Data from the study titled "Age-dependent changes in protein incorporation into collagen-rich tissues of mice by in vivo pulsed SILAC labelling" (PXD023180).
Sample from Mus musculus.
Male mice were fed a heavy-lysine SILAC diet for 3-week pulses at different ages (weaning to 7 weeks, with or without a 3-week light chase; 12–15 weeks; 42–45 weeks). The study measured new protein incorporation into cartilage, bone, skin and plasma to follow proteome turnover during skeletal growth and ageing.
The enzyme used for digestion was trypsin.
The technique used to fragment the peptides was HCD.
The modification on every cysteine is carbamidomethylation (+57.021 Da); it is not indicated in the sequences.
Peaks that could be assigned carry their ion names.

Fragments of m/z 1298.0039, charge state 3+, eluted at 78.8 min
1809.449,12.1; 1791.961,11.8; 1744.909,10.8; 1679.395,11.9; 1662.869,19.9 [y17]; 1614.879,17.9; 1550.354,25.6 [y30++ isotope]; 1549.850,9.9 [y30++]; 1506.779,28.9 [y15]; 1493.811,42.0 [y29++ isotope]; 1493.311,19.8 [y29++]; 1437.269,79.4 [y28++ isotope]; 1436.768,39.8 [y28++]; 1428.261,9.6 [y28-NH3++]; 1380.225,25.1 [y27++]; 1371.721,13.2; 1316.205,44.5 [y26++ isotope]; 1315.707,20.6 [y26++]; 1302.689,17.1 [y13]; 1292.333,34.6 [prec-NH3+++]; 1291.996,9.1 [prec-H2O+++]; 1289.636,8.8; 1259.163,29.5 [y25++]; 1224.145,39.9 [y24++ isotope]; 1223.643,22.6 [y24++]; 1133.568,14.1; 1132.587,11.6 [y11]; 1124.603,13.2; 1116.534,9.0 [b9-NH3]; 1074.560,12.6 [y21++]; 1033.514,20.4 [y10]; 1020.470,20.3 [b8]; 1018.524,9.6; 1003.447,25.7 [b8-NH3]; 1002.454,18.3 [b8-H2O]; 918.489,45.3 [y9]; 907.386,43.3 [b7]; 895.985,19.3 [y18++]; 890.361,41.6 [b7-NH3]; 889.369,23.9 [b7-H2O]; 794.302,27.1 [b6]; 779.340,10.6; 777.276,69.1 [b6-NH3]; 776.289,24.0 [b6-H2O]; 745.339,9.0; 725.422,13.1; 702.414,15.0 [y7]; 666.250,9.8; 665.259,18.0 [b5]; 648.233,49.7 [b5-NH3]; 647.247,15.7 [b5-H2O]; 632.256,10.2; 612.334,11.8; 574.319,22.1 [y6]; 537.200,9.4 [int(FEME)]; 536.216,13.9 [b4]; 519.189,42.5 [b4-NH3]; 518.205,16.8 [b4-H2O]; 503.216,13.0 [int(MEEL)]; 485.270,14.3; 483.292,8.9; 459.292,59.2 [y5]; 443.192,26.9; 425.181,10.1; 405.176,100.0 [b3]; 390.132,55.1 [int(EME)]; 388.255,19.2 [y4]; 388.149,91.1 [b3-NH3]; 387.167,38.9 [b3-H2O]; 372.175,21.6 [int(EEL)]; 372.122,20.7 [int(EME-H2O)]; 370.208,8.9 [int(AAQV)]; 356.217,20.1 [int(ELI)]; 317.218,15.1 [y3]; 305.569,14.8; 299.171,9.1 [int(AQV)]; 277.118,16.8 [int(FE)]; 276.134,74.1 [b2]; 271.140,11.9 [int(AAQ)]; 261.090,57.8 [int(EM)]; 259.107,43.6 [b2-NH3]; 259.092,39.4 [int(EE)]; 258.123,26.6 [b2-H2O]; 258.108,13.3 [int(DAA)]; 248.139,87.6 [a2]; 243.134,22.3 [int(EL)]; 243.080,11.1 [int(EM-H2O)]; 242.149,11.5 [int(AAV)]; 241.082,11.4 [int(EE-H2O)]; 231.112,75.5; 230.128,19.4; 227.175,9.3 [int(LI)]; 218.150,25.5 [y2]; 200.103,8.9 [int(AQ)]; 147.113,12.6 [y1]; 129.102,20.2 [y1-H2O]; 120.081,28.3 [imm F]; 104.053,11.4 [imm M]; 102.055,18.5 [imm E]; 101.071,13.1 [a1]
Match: QFEMEELILELAAQVLEDKGVGFGLVDSEKDAAVAK
ID confidence: high
Modified residues: none | Formula: C173H279N41O58S | Error: +0.9 ppm | Bonds covered: 26 of 35 | Precursor neutral mass: 3890.990 Da | Order taken from the database: Q1-F2, A13-V15, L16-D18, G20-V21, G22-F23, G24-L25, S28-E29